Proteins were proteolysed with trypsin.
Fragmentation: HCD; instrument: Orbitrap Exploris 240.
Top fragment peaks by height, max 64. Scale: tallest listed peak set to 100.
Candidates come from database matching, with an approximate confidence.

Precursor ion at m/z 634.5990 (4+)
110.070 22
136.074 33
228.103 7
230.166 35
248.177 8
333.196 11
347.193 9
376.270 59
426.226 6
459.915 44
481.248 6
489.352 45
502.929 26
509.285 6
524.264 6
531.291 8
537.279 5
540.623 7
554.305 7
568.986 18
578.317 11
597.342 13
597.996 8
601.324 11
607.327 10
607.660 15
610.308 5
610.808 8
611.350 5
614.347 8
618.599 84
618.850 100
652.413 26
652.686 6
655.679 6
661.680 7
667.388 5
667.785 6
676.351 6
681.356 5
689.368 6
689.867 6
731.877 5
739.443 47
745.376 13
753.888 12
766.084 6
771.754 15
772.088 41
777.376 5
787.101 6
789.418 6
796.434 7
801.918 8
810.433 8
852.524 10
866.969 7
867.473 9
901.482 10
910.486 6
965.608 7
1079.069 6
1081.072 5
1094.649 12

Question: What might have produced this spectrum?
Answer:
1. [+229.1629]-SGYRM[+15.9949]EK[+229.1629]DELLSYIK[+229.1629], almost certain, 99%

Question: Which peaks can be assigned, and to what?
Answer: 136.074 = imm(Y), 230.166 = tag ion, 347.193 = b4++, 376.270 = y1, 481.248 = b8+++, 489.352 = y2, 509.285 = a3, 524.264 = b9+++, 537.279 = b3, 618.599 = precursor-CH4SO++++, 618.850 = precursor-CH4SO++++ iso1, 652.413 = y3, 676.351 = b4-NH3, 739.443 = y4, 777.376 = b9-NH3++, 852.524 = y5, 965.608 = y6, 1094.649 = y7